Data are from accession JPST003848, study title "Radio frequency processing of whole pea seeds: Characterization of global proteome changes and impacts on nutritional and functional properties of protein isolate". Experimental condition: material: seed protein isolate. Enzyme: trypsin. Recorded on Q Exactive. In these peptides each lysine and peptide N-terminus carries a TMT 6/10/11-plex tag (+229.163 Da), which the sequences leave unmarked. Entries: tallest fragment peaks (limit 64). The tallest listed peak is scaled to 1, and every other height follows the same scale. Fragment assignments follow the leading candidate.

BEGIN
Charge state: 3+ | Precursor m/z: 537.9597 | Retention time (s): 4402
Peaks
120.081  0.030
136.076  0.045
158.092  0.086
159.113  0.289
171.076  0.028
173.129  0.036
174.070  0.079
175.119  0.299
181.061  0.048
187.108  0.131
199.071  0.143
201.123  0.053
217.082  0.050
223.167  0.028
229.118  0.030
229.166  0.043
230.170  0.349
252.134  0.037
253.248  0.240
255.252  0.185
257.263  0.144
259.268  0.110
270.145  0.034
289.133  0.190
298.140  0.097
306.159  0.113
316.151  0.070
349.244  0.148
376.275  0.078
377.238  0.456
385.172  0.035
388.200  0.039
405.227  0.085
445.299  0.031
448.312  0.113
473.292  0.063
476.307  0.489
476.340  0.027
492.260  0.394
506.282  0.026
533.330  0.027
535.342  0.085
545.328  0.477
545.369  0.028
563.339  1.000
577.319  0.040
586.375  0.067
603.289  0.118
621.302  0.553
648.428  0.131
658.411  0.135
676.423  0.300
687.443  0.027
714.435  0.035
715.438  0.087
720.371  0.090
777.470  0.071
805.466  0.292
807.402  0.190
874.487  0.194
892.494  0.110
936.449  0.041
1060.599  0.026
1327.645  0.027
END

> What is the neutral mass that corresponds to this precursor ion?
It comes to 1610.857 Da, via (m/z − 1.00728) × 3.

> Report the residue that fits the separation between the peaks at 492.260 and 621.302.
Taking the difference yields 129.042, in agreement with glutamate (E), residue mass 129.043.

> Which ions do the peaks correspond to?
| m/z | ion |
|---|---|
| 175.119 | y(1) +R |
| 306.159 | y(2) +M |
| 405.227 | y(3) +V |
| 492.260 | y(4) +S |
| 621.302 | y(5) +E |
| 720.371 | y(6) +V |
| 807.402 | y(7) +S |
| 936.449 | y(8) +E |
| 377.238 | b(1) +F |
| 476.307 | b(2) +V |
| 563.339 | b(3) +S |
| 676.423 | b(4) +L |
| 805.466 | b(5) +E |
| 892.494 | b(6) +S |
| 158.092 | y(1)-NH3 |
| 289.133 | y(2)-NH3 |
| 388.200 | y(3)-NH3 |
| 603.289 | y(5)-H2O |
| 545.328 | b(3)-H2O |
| 658.411 | b(4)-H2O |
| 874.487 | b(6)-H2O |
| 349.244 | a(1) |
| 448.312 | a(2) |
| 535.342 | a(3) |
| 648.428 | a(4) |
| 777.470 | a(5) |
| 159.113 | int. VS-CO |
| 173.129 | int. SL-CO |
| 187.108 | int. VS |
| 199.071 | int. ES-H2O |
| 201.123 | int. SL |
| 217.082 | int. ES |
| 229.118 | int. VE |
| 298.140 | int. ESV-H2O |
| 316.151 | int. ESV |
| 120.081 | Imm-F |
| 230.170 | cleaved tag |

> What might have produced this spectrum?
FVSLESVESVMR (99%)

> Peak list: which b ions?
b1, b2, b3, b4, b5 and b6.

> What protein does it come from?
TMEM205-like domain-containing protein (KIW84_074683, A0A9D4ZYX6, Pisum sativum), residues 320 to 331.